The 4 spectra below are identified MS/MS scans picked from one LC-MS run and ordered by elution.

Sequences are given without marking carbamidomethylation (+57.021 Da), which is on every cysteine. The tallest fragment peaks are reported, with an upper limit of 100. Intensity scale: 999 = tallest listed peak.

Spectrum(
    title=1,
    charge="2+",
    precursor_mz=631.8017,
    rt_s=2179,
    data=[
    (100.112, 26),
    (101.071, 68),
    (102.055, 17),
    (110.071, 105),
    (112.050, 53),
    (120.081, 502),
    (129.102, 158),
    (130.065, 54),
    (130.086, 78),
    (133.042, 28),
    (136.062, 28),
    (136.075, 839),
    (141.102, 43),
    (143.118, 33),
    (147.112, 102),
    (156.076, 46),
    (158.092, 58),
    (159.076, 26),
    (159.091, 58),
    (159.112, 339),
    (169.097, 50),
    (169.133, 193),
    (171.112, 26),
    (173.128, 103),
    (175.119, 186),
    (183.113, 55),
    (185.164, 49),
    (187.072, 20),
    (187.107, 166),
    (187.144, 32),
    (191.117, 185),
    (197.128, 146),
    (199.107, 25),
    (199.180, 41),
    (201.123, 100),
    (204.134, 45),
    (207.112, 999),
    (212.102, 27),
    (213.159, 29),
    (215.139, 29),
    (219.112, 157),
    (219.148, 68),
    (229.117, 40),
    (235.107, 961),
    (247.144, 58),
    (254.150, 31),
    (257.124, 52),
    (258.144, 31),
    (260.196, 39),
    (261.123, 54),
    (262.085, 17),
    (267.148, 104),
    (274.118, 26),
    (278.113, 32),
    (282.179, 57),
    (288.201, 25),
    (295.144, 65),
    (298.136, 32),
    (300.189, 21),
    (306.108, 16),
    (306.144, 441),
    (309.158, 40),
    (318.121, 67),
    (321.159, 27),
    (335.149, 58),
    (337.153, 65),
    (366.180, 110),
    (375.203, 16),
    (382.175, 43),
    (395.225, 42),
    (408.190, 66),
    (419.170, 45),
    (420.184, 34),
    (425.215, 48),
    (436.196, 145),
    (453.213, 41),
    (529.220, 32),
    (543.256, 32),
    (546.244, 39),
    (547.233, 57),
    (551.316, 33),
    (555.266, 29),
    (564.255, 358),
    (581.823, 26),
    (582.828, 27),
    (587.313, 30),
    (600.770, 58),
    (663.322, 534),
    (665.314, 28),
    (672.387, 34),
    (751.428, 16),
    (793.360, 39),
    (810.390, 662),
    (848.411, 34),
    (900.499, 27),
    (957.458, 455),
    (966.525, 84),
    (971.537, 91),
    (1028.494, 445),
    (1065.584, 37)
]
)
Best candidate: AYAFFVQTCR
Estimated probability: 99%
Protein: High mobility group protein B3 (HMGB3, O15347) | Protein positions: 15-24 | Organism: Homo sapiens | Precursor neutral mass: 1261.589 Da
Assignments:
y1	175.12
y2	335.15
y3	436.20
y4	564.26
y5	663.32
y6	810.39
y7	957.46
y8	1028.49
b2	235.11
b3	306.14
b4	453.21
y1-NH3	158.09
y2-NH3	318.12
y3-NH3	419.17
y4-H2O	546.24
y4-NH3	547.23
y6-NH3	793.36
a2	207.11
a4	425.22
int. AF-CO	191.12
int. AF	219.11
int. FV-CO	219.15
int. FV	247.14
int. TC	262.09
int. FF-CO	267.15
int. FF	295.14
int. AFF	366.18
int. FVQ	375.20
int. YAF	382.18
imm Q	101.07
imm F	120.08
imm C(cam)	133.04
imm Y	136.08

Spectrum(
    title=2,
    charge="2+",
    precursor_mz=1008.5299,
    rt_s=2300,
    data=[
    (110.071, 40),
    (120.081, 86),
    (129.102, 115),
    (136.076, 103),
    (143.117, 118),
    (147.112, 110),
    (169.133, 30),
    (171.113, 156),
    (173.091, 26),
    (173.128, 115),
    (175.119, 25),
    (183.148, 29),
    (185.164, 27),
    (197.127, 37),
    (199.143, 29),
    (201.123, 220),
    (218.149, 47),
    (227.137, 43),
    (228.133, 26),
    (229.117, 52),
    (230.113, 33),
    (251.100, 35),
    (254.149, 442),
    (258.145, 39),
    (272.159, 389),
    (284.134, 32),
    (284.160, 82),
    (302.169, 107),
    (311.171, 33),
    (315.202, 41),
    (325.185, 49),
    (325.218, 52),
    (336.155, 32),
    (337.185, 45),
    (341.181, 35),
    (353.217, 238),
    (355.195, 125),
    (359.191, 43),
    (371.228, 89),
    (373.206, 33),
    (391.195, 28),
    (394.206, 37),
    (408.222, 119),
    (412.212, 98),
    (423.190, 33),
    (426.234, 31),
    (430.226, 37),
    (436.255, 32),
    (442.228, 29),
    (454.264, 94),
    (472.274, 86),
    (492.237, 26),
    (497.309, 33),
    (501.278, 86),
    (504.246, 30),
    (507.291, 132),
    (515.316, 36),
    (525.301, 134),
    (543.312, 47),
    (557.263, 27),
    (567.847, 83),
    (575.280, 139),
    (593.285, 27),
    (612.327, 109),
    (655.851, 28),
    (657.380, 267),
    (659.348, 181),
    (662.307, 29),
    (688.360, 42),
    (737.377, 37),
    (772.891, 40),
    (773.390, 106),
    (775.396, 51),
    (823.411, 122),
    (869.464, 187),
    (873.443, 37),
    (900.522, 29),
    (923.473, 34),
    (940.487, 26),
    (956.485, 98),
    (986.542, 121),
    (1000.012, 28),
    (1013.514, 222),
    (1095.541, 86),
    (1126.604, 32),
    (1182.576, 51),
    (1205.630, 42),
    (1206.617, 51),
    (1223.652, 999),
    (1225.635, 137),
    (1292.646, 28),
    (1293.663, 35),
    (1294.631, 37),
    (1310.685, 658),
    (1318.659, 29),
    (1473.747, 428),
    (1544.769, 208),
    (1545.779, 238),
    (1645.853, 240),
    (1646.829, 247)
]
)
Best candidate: GITVTAYSPLGSPDRPWAK
Estimated probability: 99%
Precursor neutral mass: 2015.045 Da
Assignments:
y1	147.11
y2	218.15
y4	501.28
y5	657.38
y7	869.46
y8	956.49
y9	1013.51
y10	1126.60
y11	1223.65
y11++	612.33
y12	1310.69
y12++	655.85
y13	1473.75
y13++	737.38
y14	1544.77
y14++	772.89
y15	1645.85
y15++	823.41
y17++	923.47
b2	171.11
b3	272.16
b4	371.23
b5	472.27
b6	543.31
y1-H2O	129.10
y2-NH3	201.12
y11-H2O	1205.63
y11-NH3	1206.62
y12-NH3	1293.66
b3-H2O	254.15
b4-H2O	353.22
b5-H2O	454.26
b6-H2O	525.30
b7-H2O	688.36
b8-H2O	775.40
a2	143.12
a6	515.32
p-NH3++	1000.01
int. TA	173.09
int. YS	251.10
int. LGS	258.15
int. TVT-H2O	284.16
int. TVT	302.17
int. TAY	336.16
int. SPLG	355.20
int. TVTA	373.21
imm Y	136.08
y14 13C	1545.78

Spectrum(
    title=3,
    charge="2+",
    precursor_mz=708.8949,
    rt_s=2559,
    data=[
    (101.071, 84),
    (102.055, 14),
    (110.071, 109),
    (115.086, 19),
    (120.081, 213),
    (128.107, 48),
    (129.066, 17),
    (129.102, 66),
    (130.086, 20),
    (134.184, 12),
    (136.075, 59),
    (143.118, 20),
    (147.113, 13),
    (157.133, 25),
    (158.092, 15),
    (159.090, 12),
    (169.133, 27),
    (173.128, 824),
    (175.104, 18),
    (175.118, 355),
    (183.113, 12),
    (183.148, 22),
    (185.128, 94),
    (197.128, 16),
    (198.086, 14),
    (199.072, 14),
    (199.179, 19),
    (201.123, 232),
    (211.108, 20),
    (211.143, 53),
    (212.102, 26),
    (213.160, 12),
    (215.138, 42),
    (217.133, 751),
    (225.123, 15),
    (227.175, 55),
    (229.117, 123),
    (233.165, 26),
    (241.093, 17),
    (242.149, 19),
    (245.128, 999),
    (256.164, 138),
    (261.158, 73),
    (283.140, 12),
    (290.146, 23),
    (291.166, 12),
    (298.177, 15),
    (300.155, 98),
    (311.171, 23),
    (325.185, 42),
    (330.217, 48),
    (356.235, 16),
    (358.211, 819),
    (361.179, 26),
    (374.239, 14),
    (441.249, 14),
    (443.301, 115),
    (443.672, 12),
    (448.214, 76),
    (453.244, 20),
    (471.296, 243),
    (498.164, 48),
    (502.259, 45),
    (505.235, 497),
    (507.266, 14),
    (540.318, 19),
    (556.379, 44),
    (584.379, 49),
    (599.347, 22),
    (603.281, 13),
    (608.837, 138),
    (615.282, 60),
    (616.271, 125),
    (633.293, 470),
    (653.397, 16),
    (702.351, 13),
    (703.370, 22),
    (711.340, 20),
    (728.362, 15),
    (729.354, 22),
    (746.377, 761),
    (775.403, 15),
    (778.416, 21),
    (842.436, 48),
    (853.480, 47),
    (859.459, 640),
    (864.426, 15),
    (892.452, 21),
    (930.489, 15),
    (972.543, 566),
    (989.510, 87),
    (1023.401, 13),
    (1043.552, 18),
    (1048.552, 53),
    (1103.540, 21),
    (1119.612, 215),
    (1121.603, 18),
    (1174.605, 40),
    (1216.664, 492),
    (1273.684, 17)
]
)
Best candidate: TVPFLLLQGSADR
Estimated probability: 99%
Protein: Monoglyceride lipase (MGLL, Q99685) | Protein positions: 228-240 | Organism: Homo sapiens | Precursor neutral mass: 1415.775 Da
Assignments:
y1	175.12
y2	290.15
y3	361.18
y4	448.21
y5	505.24
y6	633.29
y7	746.38
y8	859.46
y9	972.54
y10	1119.61
y11	1216.66
y11++	608.84
b2	201.12
b3	298.18
y1-NH3	158.09
y6-H2O	615.28
y6-NH3	616.27
y7-H2O	728.36
y7-NH3	729.35
y8-NH3	842.44
b2-H2O	183.11
b5-H2O	540.32
b6-H2O	653.40
a2	173.13
int. VP-CO	169.13
int. VP	197.13
int. LL-CO	199.18
int. PF-CO	217.13
int. LL	227.18
int. FL-CO	233.17
int. LQ	242.15
int. PF	245.13
int. FL	261.16
int. PFL	358.21
int. PFLL	471.30
int. PFLLL	584.38
imm Q	101.07
imm F	120.08

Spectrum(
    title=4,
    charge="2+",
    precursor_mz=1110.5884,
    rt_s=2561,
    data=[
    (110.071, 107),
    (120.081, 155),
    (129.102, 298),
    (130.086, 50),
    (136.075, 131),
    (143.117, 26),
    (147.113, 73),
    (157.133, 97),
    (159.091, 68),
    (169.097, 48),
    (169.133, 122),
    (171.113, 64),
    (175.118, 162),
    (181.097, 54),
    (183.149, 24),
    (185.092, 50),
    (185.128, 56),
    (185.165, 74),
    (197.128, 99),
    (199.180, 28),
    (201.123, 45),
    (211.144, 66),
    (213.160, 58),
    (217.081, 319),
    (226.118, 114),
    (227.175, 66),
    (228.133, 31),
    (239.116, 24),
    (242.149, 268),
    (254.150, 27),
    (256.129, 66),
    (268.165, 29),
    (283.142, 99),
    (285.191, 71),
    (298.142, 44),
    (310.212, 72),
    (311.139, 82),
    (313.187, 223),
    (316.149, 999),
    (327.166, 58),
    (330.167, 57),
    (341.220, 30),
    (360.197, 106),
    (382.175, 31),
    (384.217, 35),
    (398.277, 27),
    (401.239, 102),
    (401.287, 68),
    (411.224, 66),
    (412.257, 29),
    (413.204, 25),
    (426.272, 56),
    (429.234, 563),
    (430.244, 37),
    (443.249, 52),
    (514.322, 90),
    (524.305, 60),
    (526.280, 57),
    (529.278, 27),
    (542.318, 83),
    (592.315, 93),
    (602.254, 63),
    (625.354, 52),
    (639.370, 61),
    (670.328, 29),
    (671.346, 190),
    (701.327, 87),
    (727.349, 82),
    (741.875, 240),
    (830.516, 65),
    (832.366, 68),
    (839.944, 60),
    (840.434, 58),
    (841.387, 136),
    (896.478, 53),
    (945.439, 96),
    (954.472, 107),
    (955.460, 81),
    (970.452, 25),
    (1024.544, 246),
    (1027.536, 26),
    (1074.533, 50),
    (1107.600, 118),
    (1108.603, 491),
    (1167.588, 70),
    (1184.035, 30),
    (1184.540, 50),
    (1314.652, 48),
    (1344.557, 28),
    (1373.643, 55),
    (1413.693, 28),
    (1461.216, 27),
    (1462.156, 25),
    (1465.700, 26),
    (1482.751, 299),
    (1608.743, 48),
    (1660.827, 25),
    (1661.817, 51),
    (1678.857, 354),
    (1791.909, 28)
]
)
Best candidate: SEVILPVPAFNVINGGSHAGNK
Estimated probability: 99%
Protein: Alpha-enolase (ENO1, P06733) | Protein positions: 141-162 | Organism: Homo sapiens | Precursor neutral mass: 2219.162 Da
Assignments:
y1	147.11
y7	670.33
y8	727.35
y9	841.39
y10	954.47
y12	1167.59
y13	1314.65
y15	1482.75
y15++	741.88
y17	1678.86
y17++	839.94
y18++	896.48
b2	217.08
b3	316.15
b4	429.23
b5	542.32
b6	639.37
y1-H2O	129.10
y1-NH3	130.09
y15-NH3	1465.70
b3-H2O	298.14
b4-H2O	411.22
b5-H2O	524.31
a4	401.24
a5	514.32
int. PA	169.10
int. PV-CO	169.13
int. LP-CO	183.15
int. VI-CO	185.17
int. PV	197.13
int. IL-CO	199.18
int. LP	211.14
int. VI	213.16
int. IL	227.18
int. IN	228.13
int. VPA	268.17
int. LPV	310.21
int. PAFNV	529.28
imm H	110.07
imm F	120.08

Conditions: This one is from Homo sapiens. The sample: run type: fraction series; strain: HCCLM3; material: cells; health: hepatocellular carcinoma; method: Q Exactive, data-dependent LC-MS/MS. Fragmentation by HCD.